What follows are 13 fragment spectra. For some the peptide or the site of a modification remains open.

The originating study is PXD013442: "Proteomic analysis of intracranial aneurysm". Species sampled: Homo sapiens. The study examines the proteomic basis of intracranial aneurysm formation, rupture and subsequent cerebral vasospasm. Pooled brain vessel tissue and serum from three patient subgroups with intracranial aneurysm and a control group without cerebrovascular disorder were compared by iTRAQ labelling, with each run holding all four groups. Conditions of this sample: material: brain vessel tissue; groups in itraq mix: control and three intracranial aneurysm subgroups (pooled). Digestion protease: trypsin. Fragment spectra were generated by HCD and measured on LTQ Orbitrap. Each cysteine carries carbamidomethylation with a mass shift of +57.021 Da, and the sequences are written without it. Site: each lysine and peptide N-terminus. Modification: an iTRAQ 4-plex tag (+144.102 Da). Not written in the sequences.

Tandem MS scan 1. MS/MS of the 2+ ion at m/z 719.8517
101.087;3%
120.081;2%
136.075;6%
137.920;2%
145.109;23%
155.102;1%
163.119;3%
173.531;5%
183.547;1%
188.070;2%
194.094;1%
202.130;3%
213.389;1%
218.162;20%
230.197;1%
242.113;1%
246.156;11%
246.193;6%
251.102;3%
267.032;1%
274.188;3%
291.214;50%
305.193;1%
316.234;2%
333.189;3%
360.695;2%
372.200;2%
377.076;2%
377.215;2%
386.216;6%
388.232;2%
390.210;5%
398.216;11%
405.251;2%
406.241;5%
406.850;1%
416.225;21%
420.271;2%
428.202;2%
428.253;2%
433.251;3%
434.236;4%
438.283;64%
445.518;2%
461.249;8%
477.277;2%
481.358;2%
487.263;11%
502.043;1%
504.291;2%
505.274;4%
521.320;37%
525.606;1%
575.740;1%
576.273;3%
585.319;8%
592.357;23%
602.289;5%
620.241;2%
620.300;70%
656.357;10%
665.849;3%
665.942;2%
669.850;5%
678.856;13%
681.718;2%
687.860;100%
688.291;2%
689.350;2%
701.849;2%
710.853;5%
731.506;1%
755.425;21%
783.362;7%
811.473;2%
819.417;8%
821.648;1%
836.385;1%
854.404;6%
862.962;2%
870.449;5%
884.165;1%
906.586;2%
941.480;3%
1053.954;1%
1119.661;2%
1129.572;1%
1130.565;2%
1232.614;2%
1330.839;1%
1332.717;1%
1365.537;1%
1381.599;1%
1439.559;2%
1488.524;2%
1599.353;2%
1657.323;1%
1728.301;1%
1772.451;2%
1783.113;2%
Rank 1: TSTADYAM(ox)FK (prob. 90%)
Elemental formula: C58[13C]6H99N13[15N]2O20S | Calculated monoisotopic mass: 1437.7054 Da | Intensity explained: 76% | Backbone bonds with an ion: 9 of 9 | Precursor neutral mass: 1437.689 Da | Order not shown by the fragments: none
Interpreted peaks: {"p-64^2": 687.86, "b5": 620.30, "y2": 438.28, "y1": 291.21, "y3-64": 521.32, "y4-64": 592.36, "intact tag": 145.11, "y5-64": 755.43, "b3-18": 416.23, "a1": 218.16, "b4-18": 487.26, "b1": 246.16, "y4": 656.36, "y5": 819.42, "y3": 585.32, "b6": 783.36, "b7": 854.40, "imm. Y": 136.08, "p-18^2": 710.85, "y6-64": 870.45, "b5-18": 602.29, "a3": 406.24, "b3": 434.24, "b4": 505.27, "y1-17": 274.19, "b2": 333.19, "y7-64": 941.48, "imm. F": 120.08, "a4": 477.28, "y2-18": 420.27, "b7-18": 836.39, "a2": 305.19}

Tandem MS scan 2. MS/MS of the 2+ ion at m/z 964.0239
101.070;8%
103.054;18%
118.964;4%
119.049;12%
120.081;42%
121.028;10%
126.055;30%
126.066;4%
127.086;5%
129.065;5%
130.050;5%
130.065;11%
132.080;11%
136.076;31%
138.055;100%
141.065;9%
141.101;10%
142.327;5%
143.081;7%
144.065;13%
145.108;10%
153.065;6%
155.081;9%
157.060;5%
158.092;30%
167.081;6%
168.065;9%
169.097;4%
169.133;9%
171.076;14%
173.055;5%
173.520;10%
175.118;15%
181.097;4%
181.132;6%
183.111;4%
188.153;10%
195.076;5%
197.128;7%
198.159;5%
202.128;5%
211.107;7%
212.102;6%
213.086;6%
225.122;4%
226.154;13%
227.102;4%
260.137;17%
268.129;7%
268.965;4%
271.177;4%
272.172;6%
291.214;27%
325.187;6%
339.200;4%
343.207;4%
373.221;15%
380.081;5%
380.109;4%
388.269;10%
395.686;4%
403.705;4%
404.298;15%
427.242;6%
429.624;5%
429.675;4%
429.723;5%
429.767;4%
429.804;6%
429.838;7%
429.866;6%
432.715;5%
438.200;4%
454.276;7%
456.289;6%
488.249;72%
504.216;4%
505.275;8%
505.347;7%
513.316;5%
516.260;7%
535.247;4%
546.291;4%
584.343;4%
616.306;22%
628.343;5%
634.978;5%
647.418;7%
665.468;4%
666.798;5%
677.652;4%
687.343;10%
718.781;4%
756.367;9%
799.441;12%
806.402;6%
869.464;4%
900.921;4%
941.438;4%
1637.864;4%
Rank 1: DLDQASLAAVSQQLAPR (prob. 99%)
Elemental formula: C79[13C]3H139N24[15N]O28 | Calculated monoisotopic mass: 1926.0292 Da | Intensity explained: 25% | Backbone bonds with an ion: 11 of 16 | Precursor neutral mass: 1926.033 Da | Order not shown by the fragments: S6-V10, S11-Q12
Interpreted peaks: {"b3": 488.25, "y1-17": 158.09, "b4": 616.31, "b1": 260.14, "y1": 175.12, "b2": 373.22, "y7": 799.44, "intact tag": 145.11, "b5": 687.34, "b6-18": 756.37, "imm. Q": 101.07, "y2": 272.17, "y4": 456.29, "y3": 343.21, "b15-18": 1637.86, "y5": 584.34}

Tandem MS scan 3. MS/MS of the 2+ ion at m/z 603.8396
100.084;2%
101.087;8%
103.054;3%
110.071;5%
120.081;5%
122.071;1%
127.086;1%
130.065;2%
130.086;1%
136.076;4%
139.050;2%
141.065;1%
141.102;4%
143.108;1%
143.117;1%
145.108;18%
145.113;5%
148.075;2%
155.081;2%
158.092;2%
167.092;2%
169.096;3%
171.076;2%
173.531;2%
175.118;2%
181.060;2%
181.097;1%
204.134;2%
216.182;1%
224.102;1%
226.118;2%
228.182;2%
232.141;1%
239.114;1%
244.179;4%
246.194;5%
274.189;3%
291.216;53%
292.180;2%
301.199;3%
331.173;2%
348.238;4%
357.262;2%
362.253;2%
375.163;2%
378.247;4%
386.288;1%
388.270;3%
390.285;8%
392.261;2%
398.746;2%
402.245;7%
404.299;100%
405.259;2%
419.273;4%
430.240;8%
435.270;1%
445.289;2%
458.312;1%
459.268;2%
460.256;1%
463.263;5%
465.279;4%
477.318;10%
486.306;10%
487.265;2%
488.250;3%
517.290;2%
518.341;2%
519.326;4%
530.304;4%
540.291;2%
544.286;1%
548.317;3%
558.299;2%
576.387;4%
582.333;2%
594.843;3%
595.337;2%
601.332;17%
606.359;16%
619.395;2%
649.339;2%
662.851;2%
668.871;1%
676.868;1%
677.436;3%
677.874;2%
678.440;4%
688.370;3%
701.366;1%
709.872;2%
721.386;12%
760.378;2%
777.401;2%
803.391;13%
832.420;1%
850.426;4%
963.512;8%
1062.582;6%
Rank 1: VLEDSDLK (prob. 99%)
Elemental formula: C47[13C]6H91N11[15N]2O18 | Calculated monoisotopic mass: 1205.6747 Da | Intensity explained: 56% | Backbone bonds with an ion: 7 of 7 | Precursor neutral mass: 1205.665 Da | Order not shown by the fragments: none
Interpreted peaks: {"y2": 404.30, "y1": 291.22, "intact tag": 145.11, "b4": 601.33, "y4": 606.36, "b6": 803.39, "y5": 721.39, "b3": 486.31, "y7": 963.51, "y3": 519.33, "y6": 850.43, "b1": 244.18, "p-18^2": 594.84, "y1-17": 274.19, "b5": 688.37, "b2": 357.26, "p-17^2": 595.34, "a1": 216.18, "y2-18": 386.29, "a3": 458.31, "y6-18": 832.42}

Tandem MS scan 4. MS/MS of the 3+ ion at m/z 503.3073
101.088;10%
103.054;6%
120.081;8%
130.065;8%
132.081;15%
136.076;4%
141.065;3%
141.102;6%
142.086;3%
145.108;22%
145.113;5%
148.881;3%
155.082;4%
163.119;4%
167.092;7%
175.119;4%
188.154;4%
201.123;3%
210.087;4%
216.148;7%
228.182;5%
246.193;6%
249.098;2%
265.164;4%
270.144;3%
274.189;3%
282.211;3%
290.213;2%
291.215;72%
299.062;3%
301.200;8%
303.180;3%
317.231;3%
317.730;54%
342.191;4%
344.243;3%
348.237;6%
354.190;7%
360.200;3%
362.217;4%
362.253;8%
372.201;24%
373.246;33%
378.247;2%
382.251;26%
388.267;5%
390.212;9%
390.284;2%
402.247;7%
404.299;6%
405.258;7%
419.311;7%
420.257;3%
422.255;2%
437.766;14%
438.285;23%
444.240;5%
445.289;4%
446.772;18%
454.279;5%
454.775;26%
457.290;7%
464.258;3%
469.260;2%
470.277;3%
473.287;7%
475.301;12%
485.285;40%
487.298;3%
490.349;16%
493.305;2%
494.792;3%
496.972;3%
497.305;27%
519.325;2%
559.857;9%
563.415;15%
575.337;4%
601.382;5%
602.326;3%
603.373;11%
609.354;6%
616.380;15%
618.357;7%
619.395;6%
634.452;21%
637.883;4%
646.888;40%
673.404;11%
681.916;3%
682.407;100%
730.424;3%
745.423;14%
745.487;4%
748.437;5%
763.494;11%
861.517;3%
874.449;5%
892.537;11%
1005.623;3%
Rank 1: ASSLIEEAKK (prob. 99%)
Elemental formula: C58[13C]9H118N15[15N]3O20 | Calculated monoisotopic mass: 1506.8983 Da | Intensity explained: 54% | Backbone bonds with an ion: 9 of 9 | Precursor neutral mass: 1506.900 Da | Order not shown by the fragments: none
Interpreted peaks: {"y1": 291.22, "y3^2": 317.73, "b4-18": 485.29, "y9^2": 646.89, "y4-18^2": 373.25, "p-18^3": 497.31, "y4^2": 382.25, "b3-18": 372.20, "intact tag": 145.11, "y3": 634.45, "y5^2": 446.77, "y2": 563.42, "b5": 616.38, "y5-18^2": 437.77, "b6": 745.42, "y4": 763.49, "y5": 892.54, "y8^2": 603.37, "y7^2": 559.86, "b3": 390.21, "int. EAK": 473.29, "b1": 216.15, "b9^2": 609.35, "a1": 188.15, "y9-18^2": 637.88, "a3": 362.22, "y4-18": 745.49, "b2": 303.18, "y6": 1005.62, "y1-17": 274.19, "int. AK": 344.24, "y2^2": 282.21, "int. EEAK": 602.33, "int. SL": 201.12}

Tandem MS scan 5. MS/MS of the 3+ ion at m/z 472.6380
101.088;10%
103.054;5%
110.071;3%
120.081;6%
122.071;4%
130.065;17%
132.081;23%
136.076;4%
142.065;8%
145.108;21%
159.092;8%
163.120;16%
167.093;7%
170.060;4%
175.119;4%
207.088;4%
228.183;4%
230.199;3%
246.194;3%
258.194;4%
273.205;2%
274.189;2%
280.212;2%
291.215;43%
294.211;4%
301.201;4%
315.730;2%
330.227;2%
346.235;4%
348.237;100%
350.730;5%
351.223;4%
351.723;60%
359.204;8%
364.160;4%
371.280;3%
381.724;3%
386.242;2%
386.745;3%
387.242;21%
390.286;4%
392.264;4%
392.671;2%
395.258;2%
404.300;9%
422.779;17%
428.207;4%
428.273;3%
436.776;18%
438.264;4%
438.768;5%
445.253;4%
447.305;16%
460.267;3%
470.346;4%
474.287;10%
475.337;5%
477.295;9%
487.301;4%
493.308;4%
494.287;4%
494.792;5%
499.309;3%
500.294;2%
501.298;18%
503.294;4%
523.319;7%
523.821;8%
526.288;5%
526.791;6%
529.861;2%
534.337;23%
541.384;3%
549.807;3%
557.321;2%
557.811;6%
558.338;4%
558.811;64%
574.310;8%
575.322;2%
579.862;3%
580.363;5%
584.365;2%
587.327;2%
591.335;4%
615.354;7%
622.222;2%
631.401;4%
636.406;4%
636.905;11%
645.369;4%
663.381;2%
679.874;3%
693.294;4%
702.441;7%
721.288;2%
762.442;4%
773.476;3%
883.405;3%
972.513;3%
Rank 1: LIVALMKPSR (prob. 90%)
Elemental formula: C59[13C]6H118N16[15N]2O14S | Calculated monoisotopic mass: 1414.8938 Da | Intensity explained: 10% | Backbone bonds with an ion: 8 of 9 | Precursor neutral mass: 1414.892 Da | Order not shown by the fragments: P8-S9
Interpreted peaks: {"intact tag": 145.11, "y8^2 iso1": 523.82, "y3": 359.20, "y8^2": 523.32, "y5": 762.44, "b3": 470.35, "y6^2": 438.26, "y4": 631.40, "y1": 175.12, "b1": 258.19, "b4": 541.38, "y9^2": 579.86, "y5^2": 381.72, "a1": 230.20, "b2": 371.28}

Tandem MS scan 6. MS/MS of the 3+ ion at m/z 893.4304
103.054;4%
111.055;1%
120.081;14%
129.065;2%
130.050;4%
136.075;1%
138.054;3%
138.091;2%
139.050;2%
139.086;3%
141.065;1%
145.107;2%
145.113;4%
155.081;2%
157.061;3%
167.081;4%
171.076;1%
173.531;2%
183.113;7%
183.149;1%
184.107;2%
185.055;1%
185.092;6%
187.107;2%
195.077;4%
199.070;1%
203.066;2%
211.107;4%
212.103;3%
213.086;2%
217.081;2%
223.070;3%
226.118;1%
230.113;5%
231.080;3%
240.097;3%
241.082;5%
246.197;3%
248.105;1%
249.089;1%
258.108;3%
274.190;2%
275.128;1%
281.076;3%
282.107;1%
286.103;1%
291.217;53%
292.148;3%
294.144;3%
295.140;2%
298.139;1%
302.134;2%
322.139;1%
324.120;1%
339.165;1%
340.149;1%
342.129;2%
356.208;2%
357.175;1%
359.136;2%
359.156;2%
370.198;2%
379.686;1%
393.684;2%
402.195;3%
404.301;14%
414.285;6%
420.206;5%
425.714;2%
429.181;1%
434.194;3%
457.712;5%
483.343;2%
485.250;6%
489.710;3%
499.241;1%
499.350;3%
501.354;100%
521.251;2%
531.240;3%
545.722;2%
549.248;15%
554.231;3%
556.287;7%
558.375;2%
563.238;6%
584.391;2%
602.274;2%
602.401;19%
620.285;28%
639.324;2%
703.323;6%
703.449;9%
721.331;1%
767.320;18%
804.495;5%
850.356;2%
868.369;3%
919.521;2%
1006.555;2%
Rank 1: M(ox)QEAM(ox)TQEVSDVFSDTTTPIK (prob. 99%)
Elemental formula: C107[13C]6H184N26[15N]2O42S2 | Calculated monoisotopic mass: 2677.2706 Da | Intensity explained: 71% | Backbone bonds with an ion: 14 of 20 | Precursor neutral mass: 2677.269 Da | Order not shown by the fragments: Q7-F13
Interpreted peaks: {"y3": 501.35, "y1": 291.22, "b4": 620.29, "y4": 602.40, "b5": 767.32, "b3": 549.25, "y2": 404.30, "imm. F": 120.08, "y5": 703.45, "b4-64": 556.29, "b3-64": 485.25, "b5-64": 703.32, "int. TQ": 230.11, "b2": 420.21, "y6": 804.50, "int. QE": 258.11, "int. QE-18": 240.10, "int. M(ox)T-18": 231.08, "int. TQ-18": 212.10, "b1": 292.15, "b3-18": 531.24, "b2-18": 402.20, "b6": 868.37, "b4-18": 602.27, "y3-18": 483.34, "int. VS": 187.11, "y7": 919.52, "a3": 521.25, "int. SD": 203.07, "y4-18": 584.39, "y1-17": 274.19, "int. DT": 217.08, "b6-18": 850.36, "int. TQE": 359.16, "y8": 1006.56, "int. VSD": 302.13, "b2-64": 356.21, "int. QEV-18": 339.17, "int. QEV": 357.18, "int. DT-18": 199.07, "int. SD-18": 185.06, "int. M(ox)T": 249.09}

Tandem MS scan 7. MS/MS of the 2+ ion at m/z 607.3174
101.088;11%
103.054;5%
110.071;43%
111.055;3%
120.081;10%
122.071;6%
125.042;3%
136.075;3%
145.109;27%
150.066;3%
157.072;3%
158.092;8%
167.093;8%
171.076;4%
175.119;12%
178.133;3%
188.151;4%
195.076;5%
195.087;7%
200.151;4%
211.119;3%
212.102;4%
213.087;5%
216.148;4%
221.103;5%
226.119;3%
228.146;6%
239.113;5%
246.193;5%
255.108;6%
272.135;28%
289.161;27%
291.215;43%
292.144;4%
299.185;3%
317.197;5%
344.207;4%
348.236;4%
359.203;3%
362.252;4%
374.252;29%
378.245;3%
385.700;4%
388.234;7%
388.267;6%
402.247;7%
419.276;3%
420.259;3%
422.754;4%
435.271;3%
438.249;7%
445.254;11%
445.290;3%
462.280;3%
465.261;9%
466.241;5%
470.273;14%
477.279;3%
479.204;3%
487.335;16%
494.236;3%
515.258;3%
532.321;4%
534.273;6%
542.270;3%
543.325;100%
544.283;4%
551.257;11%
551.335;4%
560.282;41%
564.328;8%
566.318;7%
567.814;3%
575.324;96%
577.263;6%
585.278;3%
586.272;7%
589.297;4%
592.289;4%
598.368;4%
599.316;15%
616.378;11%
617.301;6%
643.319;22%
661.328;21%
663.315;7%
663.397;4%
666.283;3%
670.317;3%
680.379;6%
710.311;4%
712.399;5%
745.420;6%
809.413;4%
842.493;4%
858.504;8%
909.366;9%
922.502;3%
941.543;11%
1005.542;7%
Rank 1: M(ox)LEEIM(ox)K (prob. 90%)
Elemental formula: C46[13C]6H92N10[15N]2O16S2 | Calculated monoisotopic mass: 1212.6338 Da | Intensity explained: 32% | Backbone bonds with an ion: 6 of 6 | Precursor neutral mass: 1212.620 Da | Order not shown by the fragments: none
Interpreted peaks: {"p-64^2": 575.32, "y1": 291.22, "y2-64": 374.25, "intact tag": 145.11, "y3-64": 487.34, "b4-64": 599.32, "b3-64": 470.27, "y4-64": 616.38, "y6-64": 858.50, "y2": 438.25, "b4": 663.32, "y4": 680.38, "b3": 534.27, "y5-64": 745.42, "b5-64": 712.40, "b1": 292.14, "y5": 809.41, "y3": 551.34, "y6": 922.50}

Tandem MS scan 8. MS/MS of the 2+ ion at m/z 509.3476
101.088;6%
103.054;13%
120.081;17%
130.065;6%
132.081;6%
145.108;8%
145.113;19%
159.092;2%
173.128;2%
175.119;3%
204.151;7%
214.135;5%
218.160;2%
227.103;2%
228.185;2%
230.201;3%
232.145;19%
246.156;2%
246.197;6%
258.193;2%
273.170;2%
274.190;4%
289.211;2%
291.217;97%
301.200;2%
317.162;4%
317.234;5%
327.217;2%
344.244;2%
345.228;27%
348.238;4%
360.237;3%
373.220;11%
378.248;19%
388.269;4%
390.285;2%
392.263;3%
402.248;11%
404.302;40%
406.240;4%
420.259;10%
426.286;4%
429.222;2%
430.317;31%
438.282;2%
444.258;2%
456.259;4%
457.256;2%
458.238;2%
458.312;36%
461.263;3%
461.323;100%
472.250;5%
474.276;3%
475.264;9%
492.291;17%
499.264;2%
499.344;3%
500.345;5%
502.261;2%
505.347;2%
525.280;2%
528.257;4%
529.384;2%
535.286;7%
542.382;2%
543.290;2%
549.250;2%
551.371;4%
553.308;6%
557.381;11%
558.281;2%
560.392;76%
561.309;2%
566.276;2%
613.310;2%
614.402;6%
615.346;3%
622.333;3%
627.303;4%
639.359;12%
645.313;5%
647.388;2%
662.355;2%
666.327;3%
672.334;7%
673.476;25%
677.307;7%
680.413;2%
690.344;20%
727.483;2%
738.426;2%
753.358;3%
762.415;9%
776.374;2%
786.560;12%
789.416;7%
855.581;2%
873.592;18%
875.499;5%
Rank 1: SLIVGLK (prob. 98%)
Elemental formula: C42[13C]6H88N10[15N]2O11 | Calculated monoisotopic mass: 1016.6838 Da | Intensity explained: 56% | Backbone bonds with an ion: 6 of 6 | Precursor neutral mass: 1016.681 Da | Order not shown by the fragments: none
Interpreted peaks: {"y3": 461.32, "y1": 291.22, "y4": 560.39, "y2": 404.30, "b3": 458.31, "a3": 430.32, "b2": 345.23, "y5": 673.48, "b1": 232.15, "y6": 786.56, "b4": 557.38, "a1": 204.15, "b5": 614.40, "a2": 317.23, "p-18^2": 500.35, "y1-17": 274.19, "a4": 529.38, "y4-18": 542.38, "b2-18": 327.22, "b6": 727.48}

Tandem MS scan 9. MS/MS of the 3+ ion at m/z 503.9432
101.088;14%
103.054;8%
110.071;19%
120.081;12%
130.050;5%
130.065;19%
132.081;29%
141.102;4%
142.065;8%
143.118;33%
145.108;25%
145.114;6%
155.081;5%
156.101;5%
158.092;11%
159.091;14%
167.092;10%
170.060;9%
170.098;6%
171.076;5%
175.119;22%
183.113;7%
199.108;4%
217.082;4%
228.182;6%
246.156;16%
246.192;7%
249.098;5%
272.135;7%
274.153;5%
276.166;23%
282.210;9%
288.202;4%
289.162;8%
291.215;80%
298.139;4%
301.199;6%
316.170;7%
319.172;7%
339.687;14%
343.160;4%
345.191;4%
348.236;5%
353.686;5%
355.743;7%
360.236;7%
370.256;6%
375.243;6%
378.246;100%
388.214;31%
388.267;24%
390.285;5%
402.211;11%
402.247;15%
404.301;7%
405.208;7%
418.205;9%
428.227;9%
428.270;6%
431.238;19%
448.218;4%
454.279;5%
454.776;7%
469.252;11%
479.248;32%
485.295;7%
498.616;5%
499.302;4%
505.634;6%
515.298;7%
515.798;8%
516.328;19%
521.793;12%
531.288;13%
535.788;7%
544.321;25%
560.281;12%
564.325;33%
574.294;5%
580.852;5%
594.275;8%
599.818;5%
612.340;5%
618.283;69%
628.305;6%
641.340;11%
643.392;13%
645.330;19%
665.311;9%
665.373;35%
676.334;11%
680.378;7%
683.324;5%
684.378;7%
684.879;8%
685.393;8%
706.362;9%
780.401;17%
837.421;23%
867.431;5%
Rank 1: TQGLVPEHVETR (prob. 90%)
Elemental formula: C62[13C]3H108N19[15N]O21 | Calculated monoisotopic mass: 1508.8069 Da | Intensity explained: 18% | Backbone bonds with an ion: 8 of 11 | Precursor neutral mass: 1508.808 Da | Order not shown by the fragments: Q2-G3, P6-E7, H8-V9
Interpreted peaks: {"intact tag": 145.11, "b4": 544.32, "y2": 276.17, "y1": 175.12, "b3": 431.24, "imm. H": 110.07, "a4": 516.33, "b1": 246.16, "b5": 643.39, "y9-18^2": 531.29, "y1-17": 158.09, "y5": 641.34, "y3": 405.21, "y7": 867.43}

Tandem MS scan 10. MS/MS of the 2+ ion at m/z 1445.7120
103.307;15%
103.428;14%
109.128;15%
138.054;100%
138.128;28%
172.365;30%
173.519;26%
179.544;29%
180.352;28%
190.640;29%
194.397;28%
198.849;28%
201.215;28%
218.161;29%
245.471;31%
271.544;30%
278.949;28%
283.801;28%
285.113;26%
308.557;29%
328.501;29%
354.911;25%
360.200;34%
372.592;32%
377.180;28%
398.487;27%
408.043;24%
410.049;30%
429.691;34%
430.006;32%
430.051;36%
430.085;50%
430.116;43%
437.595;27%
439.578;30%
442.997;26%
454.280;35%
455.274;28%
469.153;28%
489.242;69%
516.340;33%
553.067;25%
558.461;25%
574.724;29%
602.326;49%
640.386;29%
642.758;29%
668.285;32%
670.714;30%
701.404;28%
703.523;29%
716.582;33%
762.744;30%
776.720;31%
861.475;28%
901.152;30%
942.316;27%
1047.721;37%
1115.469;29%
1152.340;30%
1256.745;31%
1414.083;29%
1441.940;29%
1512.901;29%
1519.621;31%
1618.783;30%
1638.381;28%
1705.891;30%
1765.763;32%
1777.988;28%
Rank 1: NTEILTGSWSDQTYPEGTQAIYK (prob. 60%)
Precursor neutral mass: 2889.409 Da
Interpreted peaks: {"b3": 489.24, "b4": 602.33, "y2": 454.28, "b2": 360.20}

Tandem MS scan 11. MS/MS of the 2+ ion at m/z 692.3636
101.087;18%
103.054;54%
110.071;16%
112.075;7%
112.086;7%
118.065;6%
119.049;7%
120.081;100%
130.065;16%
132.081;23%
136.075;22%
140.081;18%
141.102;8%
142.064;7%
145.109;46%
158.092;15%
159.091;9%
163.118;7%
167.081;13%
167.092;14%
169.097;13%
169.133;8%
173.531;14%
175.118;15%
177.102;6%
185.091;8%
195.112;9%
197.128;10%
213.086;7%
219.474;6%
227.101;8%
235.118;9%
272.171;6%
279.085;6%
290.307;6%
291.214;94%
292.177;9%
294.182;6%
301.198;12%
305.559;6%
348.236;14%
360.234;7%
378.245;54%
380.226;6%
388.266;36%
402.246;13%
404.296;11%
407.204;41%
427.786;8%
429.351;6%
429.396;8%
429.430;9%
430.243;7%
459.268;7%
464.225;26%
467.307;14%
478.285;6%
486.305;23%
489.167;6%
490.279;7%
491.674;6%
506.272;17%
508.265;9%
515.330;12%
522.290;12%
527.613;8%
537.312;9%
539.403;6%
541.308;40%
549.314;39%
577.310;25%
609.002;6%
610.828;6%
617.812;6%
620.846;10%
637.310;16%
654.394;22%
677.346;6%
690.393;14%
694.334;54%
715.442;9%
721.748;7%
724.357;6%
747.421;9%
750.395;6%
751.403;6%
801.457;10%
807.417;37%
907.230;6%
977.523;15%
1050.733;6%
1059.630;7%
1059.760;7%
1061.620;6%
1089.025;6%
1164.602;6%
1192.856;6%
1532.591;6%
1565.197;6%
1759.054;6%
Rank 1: FDGILGMAYPR (prob. 99%)
Elemental formula: C61[13C]3H98N15[15N]O16S | Calculated monoisotopic mass: 1382.7138 Da | Intensity explained: 35% | Backbone bonds with an ion: 9 of 10 | Precursor neutral mass: 1382.713 Da | Order not shown by the fragments: A8-Y9
Interpreted peaks: {"imm. F": 120.08, "y6": 694.33, "intact tag": 145.11, "b2": 407.20, "a4": 549.31, "y7": 807.42, "b3": 464.23, "b4": 577.31, "imm. Y": 136.08, "y4": 506.27, "y5": 637.31, "y1": 175.12, "y9": 977.52, "y1-17": 158.09, "b5": 690.39, "b1": 292.18, "b6": 747.42, "imm. R-17": 112.09, "y2": 272.17}

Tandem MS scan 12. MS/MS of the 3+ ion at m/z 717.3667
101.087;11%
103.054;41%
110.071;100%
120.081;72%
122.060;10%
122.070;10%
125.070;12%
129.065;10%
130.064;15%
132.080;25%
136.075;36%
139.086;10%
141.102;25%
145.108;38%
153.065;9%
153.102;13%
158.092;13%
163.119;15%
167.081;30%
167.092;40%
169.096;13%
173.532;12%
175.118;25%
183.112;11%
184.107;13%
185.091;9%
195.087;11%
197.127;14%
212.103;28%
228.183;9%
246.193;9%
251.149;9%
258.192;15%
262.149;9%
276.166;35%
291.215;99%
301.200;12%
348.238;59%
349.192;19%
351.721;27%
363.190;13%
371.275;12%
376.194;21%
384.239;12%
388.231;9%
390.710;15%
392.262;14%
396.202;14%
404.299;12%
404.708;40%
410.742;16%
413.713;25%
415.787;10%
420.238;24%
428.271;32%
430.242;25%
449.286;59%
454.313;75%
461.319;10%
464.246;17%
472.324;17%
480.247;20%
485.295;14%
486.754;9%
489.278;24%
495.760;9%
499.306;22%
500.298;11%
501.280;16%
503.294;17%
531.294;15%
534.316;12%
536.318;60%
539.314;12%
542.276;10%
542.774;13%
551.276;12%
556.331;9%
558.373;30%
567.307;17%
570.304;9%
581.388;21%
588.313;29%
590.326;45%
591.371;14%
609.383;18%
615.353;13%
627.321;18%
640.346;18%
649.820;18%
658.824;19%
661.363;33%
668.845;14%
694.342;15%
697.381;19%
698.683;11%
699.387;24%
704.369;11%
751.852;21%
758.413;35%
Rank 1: GLSEGHTFQVAEFIVDTR (prob. 90%)
Elemental formula: C93[13C]3H148N25[15N]O30 | Calculated monoisotopic mass: 2149.0926 Da | Intensity explained: 23% | Backbone bonds with an ion: 7 of 17 | Precursor neutral mass: 2149.078 Da | Order not shown by the fragments: G1-E4, F8-Q9, V10-D16
Interpreted peaks: {"imm. H": 110.07, "imm. F": 120.08, "b7-18^2": 404.71, "intact tag": 145.11, "y2": 276.17, "b5": 588.31, "b7^2": 413.71, "y1": 175.12, "b11-18^2": 627.32, "a4": 503.29, "b4": 531.29, "b9-18^2 iso1": 542.77, "y1-17": 158.09, "b6^2": 363.19, "b9^2": 551.28, "b3-18": 384.24, "y12-18^2": 704.37, "b9-18^2": 542.28, "b5-18": 570.30}

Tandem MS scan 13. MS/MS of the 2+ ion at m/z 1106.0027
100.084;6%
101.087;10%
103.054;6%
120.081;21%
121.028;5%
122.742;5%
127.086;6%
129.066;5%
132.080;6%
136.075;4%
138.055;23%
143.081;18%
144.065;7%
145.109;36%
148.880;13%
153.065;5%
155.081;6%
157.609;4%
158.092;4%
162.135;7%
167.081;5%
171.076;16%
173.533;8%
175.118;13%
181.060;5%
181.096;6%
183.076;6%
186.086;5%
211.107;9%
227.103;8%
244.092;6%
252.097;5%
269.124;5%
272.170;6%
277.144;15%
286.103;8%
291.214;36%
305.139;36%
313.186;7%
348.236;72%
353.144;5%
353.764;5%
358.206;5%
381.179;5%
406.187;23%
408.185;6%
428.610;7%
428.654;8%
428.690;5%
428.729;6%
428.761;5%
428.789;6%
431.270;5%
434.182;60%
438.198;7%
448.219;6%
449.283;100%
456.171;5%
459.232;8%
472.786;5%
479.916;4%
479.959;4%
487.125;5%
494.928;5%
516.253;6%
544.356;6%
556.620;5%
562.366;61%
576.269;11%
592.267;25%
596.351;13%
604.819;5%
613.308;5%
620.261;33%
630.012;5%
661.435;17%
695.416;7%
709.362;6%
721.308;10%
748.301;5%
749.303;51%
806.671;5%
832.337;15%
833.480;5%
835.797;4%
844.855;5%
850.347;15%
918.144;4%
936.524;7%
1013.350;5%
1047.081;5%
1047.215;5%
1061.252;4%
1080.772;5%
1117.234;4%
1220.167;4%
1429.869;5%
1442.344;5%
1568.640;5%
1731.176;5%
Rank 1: CEWETPEGCEQVLTGK (prob. 90%)
Elemental formula: C88[13C]6H147N23[15N]2O32S2 | Calculated monoisotopic mass: 2210.0227 Da | Intensity explained: 54% | Backbone bonds with an ion: 10 of 15 | Precursor neutral mass: 2209.991 Da | Order not shown by the fragments: P6-Q11
Interpreted peaks: {"y3": 449.28, "y2": 348.24, "y4": 562.37, "b2": 434.18, "b4": 749.30, "intact tag": 145.11, "y1": 291.21, "b1": 305.14, "b3": 620.26, "a3": 592.27, "a2": 406.19, "y5": 661.44, "b5-18": 832.34, "a1": 277.14, "b5": 850.35, "a4": 721.31, "int. PE": 227.10, "y4-18": 544.36, "y3-18": 431.27}